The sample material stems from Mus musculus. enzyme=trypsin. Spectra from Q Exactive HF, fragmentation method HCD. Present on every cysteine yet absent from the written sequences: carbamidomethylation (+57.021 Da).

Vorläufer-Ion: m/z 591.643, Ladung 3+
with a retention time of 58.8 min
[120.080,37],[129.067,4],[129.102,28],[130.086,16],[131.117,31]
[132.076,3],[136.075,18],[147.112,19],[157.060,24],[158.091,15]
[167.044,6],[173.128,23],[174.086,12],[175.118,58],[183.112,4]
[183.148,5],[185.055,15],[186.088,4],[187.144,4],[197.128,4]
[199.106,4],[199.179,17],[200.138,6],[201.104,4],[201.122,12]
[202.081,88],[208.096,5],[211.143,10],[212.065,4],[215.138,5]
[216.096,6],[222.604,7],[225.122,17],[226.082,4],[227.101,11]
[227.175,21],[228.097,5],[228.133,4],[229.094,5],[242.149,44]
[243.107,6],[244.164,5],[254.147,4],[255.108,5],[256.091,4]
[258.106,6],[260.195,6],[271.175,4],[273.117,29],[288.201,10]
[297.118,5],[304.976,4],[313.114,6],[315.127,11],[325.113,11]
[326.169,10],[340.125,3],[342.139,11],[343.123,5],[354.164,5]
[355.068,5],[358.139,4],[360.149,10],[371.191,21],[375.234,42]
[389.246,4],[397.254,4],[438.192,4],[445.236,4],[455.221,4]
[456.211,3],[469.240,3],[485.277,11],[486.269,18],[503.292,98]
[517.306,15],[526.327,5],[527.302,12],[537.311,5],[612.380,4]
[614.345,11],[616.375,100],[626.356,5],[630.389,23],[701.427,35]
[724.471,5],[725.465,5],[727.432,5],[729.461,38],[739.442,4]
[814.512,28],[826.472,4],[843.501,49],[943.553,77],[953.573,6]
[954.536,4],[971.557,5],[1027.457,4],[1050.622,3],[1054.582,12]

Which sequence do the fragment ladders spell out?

From precursor m/z 591.643 and charge 3+, the neutral mass comes to 1771.907 Da.

Starting from water plus a proton (19.018), the y series reads from the C-terminus:
y1 175.118: +156.100 = R
y2 288.201: +113.083 = L/I
y3 375.234: +87.033 = S
y4 503.292: +128.058 = Q
y5 616.375: +113.083 = L/I
y6 729.461: +113.086 = L/I
y7 843.501: +114.040 = N
y8 971.557: +128.056 = Q
From the last y ion up to MH+: 801.36 = an unread stretch

b ladder from the N-terminus, baseline proton = 1.007:
b2 202.081: +201.074 = perhaps N + S (order unknown)
b3 273.117: +71.036 = A
b4 360.149: +87.032 = S

Between the cleavages of b 360.149 and y 971.557, by the precursor mass: 442.22 = an unread stretch

These steps get as far as <gap 201.074>AS<gap 442.22>QNLLQSLR, leaving the gaps open. L stands for leucine or isoleucine, which have the same mass.

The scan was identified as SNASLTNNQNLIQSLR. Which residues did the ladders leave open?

- SN: calculated 201.075, observed 201.074
- LTNN: calculated 442.218, observed 442.22
Calculated mass 1771.918 Da; observed 1771.907 Da.

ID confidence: firm
What each peak is: 158.091 = y1-NH3+, 173.128 = internal SL-CO, 174.086 = a2+, 175.118 = y1+, 183.112 = internal SL-H2O, 185.055 = b2-NH3+, 186.088 = internal NA, 187.144 = internal LT-CO, 197.128 = internal LT-H2O, 199.179 = internal LI-CO, 200.138 = internal NL-CO, 201.122 = internal SL, 202.081 = b2+, 215.138 = internal LT, 216.096 = internal TN, 227.175 = internal LI, 228.133 = internal NL, 229.094 = internal NN, 242.149 = internal IQ, 243.107 = internal NQ, 255.108 = b3-H2O+, 256.091 = b3-NH3+, 271.175 = y2-NH3+, 273.117 = b3+, 288.201 = y2+, 342.139 = b4-H2O+, 343.123 = b4-NH3+, 360.149 = b4+, 375.234 = y3+, 455.221 = b5-H2O+, 456.211 = b5-NH3+, 485.277 = y4-H2O+, 486.269 = y4-NH3+, 503.292 = y4+, 616.375 = y5+, 729.461 = y6+, 826.472 = y7-NH3+, 843.501 = y7+, 954.536 = y8-NH3+, 971.557 = y8+